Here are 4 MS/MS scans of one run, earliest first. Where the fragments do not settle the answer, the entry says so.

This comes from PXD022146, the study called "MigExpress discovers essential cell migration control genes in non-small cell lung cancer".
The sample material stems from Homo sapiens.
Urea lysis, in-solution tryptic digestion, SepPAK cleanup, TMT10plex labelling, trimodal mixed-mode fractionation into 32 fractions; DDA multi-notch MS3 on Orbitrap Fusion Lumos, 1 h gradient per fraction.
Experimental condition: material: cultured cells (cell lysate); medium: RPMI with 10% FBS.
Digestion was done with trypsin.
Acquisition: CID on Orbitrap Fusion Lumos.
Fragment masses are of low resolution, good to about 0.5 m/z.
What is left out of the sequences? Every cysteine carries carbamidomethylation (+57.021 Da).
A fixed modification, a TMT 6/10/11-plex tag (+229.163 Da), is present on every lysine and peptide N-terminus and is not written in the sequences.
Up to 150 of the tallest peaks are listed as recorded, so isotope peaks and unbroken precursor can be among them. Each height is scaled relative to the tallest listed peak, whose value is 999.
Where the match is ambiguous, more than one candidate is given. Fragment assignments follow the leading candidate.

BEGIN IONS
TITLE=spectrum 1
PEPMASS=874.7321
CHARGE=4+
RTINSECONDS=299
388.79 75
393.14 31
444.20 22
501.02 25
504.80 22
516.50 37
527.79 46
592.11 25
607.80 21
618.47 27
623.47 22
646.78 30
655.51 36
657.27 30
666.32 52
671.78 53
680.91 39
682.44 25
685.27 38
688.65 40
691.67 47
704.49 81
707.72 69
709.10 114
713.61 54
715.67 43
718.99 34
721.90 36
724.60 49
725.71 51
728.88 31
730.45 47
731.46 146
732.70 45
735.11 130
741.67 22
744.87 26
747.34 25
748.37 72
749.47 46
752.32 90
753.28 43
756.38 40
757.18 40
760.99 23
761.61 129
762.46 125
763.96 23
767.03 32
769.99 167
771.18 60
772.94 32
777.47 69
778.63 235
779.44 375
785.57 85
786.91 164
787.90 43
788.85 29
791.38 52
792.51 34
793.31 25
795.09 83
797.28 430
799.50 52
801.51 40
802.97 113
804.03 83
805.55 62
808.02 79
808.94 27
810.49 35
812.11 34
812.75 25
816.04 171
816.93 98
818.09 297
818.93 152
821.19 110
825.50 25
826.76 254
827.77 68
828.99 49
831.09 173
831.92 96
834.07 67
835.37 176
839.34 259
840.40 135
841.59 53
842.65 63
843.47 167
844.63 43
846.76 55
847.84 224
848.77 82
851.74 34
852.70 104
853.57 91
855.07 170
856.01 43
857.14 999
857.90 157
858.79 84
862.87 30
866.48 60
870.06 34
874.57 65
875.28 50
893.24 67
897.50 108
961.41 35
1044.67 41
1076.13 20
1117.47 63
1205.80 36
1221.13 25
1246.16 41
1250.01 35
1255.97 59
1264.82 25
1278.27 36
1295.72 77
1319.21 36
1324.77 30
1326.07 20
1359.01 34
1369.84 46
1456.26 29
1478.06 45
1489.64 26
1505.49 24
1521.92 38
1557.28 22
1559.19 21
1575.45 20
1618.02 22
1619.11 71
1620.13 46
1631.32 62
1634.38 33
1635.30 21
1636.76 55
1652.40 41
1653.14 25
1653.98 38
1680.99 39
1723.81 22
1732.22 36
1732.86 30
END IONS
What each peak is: nothing assigned
Best hit: no peptide assigned

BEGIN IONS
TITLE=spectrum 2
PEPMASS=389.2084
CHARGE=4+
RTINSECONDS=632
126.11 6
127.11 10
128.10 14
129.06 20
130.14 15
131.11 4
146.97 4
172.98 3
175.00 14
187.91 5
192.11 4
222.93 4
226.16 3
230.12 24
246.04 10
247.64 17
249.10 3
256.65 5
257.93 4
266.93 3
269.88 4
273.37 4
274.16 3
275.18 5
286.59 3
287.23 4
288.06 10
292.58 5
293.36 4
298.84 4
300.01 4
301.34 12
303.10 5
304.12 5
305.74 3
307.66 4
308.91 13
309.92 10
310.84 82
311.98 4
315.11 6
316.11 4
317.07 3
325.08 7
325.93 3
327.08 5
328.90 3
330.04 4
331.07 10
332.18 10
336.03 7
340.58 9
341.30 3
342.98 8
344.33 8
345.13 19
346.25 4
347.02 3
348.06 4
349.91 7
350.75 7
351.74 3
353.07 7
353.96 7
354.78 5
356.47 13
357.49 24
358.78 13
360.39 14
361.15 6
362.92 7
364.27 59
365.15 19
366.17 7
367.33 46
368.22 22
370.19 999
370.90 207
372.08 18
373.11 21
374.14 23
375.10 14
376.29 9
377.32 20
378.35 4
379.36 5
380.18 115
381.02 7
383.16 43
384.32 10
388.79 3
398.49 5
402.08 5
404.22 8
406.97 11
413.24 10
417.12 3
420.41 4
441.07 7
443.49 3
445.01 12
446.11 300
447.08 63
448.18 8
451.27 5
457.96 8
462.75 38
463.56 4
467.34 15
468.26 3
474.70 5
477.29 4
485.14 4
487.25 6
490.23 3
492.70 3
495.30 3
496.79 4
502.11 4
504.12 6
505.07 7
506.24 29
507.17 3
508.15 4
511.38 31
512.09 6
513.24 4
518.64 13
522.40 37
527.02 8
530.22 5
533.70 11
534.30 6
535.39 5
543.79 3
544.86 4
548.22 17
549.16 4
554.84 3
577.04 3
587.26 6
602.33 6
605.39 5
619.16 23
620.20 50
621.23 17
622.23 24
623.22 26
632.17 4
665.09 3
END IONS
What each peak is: nothing assigned
Best hit: unknown

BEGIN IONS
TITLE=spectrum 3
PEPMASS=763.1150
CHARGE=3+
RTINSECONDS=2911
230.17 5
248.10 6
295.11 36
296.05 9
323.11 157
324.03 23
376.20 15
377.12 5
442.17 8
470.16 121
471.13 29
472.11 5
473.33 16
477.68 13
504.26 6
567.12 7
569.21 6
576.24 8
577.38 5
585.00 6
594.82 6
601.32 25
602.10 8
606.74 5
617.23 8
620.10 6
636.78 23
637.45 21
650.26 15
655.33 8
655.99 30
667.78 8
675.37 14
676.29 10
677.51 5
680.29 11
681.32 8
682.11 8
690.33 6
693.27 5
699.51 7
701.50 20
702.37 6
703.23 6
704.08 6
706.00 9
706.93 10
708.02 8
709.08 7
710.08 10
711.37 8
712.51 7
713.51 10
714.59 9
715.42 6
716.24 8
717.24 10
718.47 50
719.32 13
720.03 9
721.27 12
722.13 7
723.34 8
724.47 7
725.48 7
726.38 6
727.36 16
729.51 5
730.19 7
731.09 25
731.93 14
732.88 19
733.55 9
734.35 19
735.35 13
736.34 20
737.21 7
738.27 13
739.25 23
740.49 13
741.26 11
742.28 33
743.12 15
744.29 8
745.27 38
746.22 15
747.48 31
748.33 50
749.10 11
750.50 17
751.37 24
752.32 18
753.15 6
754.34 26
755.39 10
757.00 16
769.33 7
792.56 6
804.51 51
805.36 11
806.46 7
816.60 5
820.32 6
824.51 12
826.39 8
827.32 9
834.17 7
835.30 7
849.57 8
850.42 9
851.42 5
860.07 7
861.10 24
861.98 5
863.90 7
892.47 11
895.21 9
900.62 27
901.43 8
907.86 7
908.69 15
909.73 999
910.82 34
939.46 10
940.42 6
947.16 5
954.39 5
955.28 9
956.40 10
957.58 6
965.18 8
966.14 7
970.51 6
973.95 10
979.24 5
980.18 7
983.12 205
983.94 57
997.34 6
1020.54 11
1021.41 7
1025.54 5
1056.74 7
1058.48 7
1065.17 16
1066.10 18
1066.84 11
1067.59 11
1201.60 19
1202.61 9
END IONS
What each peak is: nothing assigned
Best hit: unassigned

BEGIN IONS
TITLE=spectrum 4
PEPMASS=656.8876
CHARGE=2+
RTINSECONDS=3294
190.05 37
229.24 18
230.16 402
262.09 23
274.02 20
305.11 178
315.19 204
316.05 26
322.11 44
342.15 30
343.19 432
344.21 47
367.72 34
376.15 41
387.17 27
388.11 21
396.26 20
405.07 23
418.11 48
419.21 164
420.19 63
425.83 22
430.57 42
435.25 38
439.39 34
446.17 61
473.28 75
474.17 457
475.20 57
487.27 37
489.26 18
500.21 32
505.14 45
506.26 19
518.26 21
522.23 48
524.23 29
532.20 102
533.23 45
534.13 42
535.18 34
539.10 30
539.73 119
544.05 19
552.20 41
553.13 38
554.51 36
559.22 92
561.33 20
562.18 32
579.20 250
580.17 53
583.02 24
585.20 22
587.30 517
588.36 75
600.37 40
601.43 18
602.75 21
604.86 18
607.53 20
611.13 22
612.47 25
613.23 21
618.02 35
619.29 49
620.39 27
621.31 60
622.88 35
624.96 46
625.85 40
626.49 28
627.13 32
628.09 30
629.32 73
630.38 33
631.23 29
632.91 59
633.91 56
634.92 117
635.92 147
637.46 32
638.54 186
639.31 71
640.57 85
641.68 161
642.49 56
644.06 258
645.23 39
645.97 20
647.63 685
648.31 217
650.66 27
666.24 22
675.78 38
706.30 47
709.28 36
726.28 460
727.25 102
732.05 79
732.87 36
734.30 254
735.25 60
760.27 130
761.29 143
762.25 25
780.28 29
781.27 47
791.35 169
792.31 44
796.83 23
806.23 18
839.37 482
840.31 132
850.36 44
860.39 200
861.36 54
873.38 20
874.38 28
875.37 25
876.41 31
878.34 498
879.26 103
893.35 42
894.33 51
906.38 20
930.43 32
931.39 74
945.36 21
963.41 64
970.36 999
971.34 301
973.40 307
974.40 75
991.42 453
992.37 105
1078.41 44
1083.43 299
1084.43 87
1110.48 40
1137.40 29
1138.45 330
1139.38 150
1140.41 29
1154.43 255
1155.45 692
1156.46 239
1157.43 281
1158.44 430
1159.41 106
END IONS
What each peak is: y2 +FR 322.11 | y3 +I 435.25 | y4 +S 522.23 | y5 +G 579.20 | y6 +F 726.28 | y7 +L 839.37 | y8 +M 970.36 | b1 +L 343.19 | b2 +M 474.17 | b3 +L 587.30 | b4 +F 734.30 | b5 +G 791.35 | b6 +S 878.34 | b7 +I 991.42 | b8 +F 1138.45 | y2-NH3 305.11 | y3-NH3 418.11 | y4-NH3 505.14 | y5-NH3 562.18 | y6-NH3 709.28 | b6-H2O 860.39 | b7-H2O 973.40 | a1 315.19 | a2 446.17 | a3 559.22 | precursor-H2O²⁺ 647.63 | b2 M+1 475.20 | y4-NH3 M+1 506.26 | y5 M+1 580.17 | b3 M+1 588.36 | y6 M+1 727.25 | b4 M+1 735.25 | b5 M+1 792.31 | y7 M+1 840.31 | b6-H2O M+1 861.36 | b6 M+1 879.26 | y8 M+1 971.34 | b7-H2O M+1 974.40 | b7 M+1 992.37 | b8 M+1 1139.38
Best hit: LMLFGSIFR 99%
Protein match: Putative ATP-dependent RNA helicase DHX57 (DHX57, Q6P158); Species: Homo sapiens